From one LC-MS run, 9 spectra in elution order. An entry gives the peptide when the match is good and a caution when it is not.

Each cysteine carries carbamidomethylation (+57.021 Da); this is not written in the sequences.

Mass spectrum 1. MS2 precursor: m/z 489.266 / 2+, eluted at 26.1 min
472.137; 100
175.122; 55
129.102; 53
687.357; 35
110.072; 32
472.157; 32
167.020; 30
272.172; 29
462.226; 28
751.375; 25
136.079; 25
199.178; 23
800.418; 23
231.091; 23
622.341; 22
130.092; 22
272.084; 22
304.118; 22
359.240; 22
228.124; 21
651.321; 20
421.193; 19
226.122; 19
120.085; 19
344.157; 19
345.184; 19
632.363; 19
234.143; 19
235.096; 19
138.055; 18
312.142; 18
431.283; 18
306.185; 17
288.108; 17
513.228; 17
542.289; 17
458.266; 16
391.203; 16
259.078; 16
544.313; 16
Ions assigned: no ion series assigned
First choice: unknown

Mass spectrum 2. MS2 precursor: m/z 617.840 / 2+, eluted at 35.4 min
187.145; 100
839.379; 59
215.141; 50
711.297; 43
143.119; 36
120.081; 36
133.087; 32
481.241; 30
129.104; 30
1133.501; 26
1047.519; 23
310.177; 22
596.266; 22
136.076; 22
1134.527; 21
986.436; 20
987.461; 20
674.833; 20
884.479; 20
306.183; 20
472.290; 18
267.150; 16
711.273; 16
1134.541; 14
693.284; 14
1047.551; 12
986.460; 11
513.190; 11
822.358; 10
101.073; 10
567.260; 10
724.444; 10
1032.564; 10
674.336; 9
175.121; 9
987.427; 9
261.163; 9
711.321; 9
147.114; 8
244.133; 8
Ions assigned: no ion series assigned
First choice: no peptide assigned

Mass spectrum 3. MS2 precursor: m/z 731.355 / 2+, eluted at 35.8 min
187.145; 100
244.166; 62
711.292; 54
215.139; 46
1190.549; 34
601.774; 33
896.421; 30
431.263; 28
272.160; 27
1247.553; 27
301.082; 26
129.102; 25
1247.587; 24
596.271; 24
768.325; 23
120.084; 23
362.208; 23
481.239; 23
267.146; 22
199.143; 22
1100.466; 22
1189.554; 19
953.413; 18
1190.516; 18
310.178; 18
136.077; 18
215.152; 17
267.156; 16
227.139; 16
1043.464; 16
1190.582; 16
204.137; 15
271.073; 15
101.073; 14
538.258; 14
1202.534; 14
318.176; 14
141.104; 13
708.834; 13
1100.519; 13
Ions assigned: no ion series assigned
First choice: not identified

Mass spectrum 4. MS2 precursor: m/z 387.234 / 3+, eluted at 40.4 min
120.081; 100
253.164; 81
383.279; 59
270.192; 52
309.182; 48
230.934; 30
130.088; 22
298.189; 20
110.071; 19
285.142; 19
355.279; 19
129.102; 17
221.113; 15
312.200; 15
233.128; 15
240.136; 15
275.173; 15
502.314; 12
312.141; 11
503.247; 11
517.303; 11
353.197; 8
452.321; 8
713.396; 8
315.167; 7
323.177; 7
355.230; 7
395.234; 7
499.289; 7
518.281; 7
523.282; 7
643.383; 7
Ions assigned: y2 +QK 275.173, y4 +EL 517.303, b2 +IR 270.192, b3 +L 383.279, b5 +PY 643.383, y1-H2O 129.102, y1-NH3 130.088, y4-H2O 499.289, b2-NH3 253.164, a3 355.279
First choice: IRLPYELQK, 70%; or something unlisted, 30%

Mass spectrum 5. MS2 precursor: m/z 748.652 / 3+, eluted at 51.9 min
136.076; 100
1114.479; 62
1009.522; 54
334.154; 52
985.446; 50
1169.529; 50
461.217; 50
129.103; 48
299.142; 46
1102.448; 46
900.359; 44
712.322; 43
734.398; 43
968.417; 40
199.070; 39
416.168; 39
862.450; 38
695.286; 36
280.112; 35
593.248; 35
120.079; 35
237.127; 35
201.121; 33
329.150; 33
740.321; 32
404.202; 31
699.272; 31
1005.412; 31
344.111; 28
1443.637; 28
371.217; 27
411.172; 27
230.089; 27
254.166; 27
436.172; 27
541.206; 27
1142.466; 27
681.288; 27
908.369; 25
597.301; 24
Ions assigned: no ion series assigned
First choice: unknown

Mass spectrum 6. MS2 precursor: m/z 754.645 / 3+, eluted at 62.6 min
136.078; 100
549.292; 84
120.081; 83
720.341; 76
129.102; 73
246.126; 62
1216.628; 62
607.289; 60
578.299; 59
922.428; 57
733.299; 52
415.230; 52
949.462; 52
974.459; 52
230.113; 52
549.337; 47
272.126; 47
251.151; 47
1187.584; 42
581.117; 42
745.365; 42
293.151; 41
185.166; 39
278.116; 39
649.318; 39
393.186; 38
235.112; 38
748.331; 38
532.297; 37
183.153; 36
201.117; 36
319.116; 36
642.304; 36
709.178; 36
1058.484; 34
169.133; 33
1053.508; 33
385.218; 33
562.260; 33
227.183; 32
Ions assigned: no ion series assigned
First choice: not identified

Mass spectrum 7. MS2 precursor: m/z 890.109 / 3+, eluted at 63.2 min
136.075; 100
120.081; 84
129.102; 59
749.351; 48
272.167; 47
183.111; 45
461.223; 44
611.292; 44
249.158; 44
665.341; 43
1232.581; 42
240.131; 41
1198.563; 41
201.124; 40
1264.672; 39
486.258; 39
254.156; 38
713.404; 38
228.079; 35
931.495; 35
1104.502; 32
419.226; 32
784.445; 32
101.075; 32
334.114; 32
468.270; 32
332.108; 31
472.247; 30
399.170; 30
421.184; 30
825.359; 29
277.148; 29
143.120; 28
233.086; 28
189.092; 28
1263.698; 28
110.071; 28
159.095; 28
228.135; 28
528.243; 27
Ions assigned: no ion series assigned
First choice: no reliable match

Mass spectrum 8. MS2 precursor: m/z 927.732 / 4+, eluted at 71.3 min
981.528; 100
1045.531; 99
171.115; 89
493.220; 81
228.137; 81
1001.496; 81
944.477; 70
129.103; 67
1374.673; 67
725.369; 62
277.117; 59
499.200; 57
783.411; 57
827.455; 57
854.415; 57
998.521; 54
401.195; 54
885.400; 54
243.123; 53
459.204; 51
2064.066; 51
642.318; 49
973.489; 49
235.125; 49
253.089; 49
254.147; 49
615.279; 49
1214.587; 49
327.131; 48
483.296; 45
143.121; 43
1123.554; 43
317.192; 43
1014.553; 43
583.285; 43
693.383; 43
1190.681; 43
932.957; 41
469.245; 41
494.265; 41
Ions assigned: no ion series assigned
First choice: no confident match

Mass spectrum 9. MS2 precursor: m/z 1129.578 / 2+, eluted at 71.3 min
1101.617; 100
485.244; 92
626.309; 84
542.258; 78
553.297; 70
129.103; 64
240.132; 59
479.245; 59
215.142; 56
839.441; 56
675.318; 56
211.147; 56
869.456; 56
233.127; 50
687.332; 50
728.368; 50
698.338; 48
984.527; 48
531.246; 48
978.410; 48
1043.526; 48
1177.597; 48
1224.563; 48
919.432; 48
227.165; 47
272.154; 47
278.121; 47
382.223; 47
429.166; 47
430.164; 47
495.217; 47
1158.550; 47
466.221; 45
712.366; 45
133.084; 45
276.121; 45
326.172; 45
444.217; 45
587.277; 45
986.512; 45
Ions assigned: no ion series assigned
First choice: none found

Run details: Species: Mus musculus. Testis lysates immunoprecipitated with anti-GFP mAb magnetic beads; SDS elution, TCA precipitation, reduction/alkylation, trypsin digestion; nanoLC C18 90 min gradient on TripleTOF 5600, IDA mode. Conditions of this sample: material: testis; genotype: pAcr-EGFP transgenic; extract: anti-GFP immunoprecipitation. Proteins were subjected to digestion with trypsin. Note that the instrument was TripleTOF 5600.